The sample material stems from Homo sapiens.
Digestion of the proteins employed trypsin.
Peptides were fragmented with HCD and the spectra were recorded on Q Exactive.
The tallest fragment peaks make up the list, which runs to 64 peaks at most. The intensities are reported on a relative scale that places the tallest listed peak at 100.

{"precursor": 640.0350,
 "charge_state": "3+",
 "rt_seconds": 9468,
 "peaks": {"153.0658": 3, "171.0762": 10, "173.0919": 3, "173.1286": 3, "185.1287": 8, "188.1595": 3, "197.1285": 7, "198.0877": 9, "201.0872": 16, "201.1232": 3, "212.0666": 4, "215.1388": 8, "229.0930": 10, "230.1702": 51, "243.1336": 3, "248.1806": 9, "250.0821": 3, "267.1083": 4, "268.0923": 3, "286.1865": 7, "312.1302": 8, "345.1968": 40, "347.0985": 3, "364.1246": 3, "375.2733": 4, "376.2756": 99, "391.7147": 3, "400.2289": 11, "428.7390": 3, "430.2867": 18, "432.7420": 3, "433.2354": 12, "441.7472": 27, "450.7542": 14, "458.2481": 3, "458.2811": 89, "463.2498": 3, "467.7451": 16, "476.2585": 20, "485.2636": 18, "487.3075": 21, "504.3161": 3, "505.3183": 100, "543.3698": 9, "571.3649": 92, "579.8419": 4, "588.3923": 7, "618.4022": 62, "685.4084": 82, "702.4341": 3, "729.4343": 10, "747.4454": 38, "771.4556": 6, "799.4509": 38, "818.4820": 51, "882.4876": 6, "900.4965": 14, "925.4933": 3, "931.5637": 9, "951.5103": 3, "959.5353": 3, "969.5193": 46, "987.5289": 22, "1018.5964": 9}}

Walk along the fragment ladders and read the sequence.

Precursor neutral mass is 1917.083 Da (m/z 640.0350, charge state 3+).

From a start of water plus a proton (19.018), the y ions read from the C-terminal end:
y1 376.2756: +357.2578 = K(+229.16)
y2 505.3183: +129.0427 = E
y3 618.4022: +113.0839 = L/I
y4 747.4454: +129.0432 = E
y5 818.4820: +71.0366 = A
y6 931.5637: +113.0817 = L/I
y7 1018.5964: +87.0327 = S
Mass difference, last y ion to MH+: 899.49 = a stretch of undetermined residues

From the N-terminus, the b series, with one proton (1.007) as its origin:
b1 345.1968: +344.1895 = D with the terminal +229.16
b2 458.2811: +113.0843 = L/I
b3 571.3649: +113.0838 = L/I
b4 685.4084: +114.0435 = N
b5 799.4509: +114.0425 = N
b6 900.4965: +101.0456 = T
b7 987.5289: +87.0324 = S

Sequence matched: (+229.16)-DIINNTSLAELEK(+229.16) (theoretical mass 1917.082 Da). Caveat: nothing in these steps tells L from I.

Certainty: 0.99
Annotated peaks:
376.2756	y1
505.3183	y2
618.4022	y3
747.4454	y4
818.4820	y5
931.5637	y6
1018.5964	y7
345.1968	b1
458.2811	b2
571.3649	b3
685.4084	b4
799.4509	b5
900.4965	b6
987.5289	b7
487.3075	y2-H2O
729.4343	y4-H2O
882.4876	b6-H2O
969.5193	b7-H2O
430.2867	a2
543.3698	a3
771.4556	a5
959.5353	a7
173.0919	int AE-CO
173.1286	int SL-CO
185.1287	int LA
201.0872	int AE
201.1232	int SL
215.1388	int EL-CO
229.0930	int NN
243.1336	int EL
230.1702	tag ion